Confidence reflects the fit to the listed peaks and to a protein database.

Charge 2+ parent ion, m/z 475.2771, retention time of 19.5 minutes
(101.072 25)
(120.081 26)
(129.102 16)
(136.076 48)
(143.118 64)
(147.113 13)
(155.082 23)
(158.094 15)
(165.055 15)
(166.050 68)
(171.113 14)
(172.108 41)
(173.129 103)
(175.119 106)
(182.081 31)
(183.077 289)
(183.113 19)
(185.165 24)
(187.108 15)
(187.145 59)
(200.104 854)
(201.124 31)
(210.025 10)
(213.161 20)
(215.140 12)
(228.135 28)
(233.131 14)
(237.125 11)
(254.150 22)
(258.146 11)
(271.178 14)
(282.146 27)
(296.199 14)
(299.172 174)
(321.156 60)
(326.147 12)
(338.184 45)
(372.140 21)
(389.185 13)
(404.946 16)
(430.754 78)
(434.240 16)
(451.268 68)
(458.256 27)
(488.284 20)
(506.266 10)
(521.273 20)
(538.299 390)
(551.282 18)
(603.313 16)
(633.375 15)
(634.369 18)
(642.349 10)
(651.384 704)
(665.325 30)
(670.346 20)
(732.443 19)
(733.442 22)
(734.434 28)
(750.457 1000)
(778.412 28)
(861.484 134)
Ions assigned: 175.119 [y1], 338.184 [y2], 451.268 [y3], 538.299 [y4], 651.384 [y5], 750.457 [y6], 200.104 [b2], 299.172 [b3], 158.094 [y1-17], 321.156 [y2-17], 434.240 [y3-17], 521.273 [y4-17], 633.375 [y5-18], 732.443 [y6-18], 861.484 [y7-17], 430.754 [y7-18^2], 183.077 [b2-17], 282.146 [b3-17], 172.108 [a2], 271.178 [a3], 173.129 [internal LS-28], 183.113 [internal LS-18], 185.165 [internal VL-28], 201.124 [internal LS], 213.161 [internal VL], 228.135 [internal QV], 101.072 [imm Q], 136.076 [imm Y]
Suggested sequence: AQVLSLYR
Match confidence: 99%
Modifications: none; Precursor mass error: +0.4 ppm; Matched intensity: 85%; Cleavages seen: 6 of 7; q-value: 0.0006; Species: Homo sapiens; Neutral mass: 948.540 Da

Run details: Source organism: Homo sapiens. Experimental condition: material: sperm; extract: acid-extracted protamines, gel bands of protamine 1 and 2. The sample was digested using trypsin. Spectrometer: Orbitrap Fusion Lumos.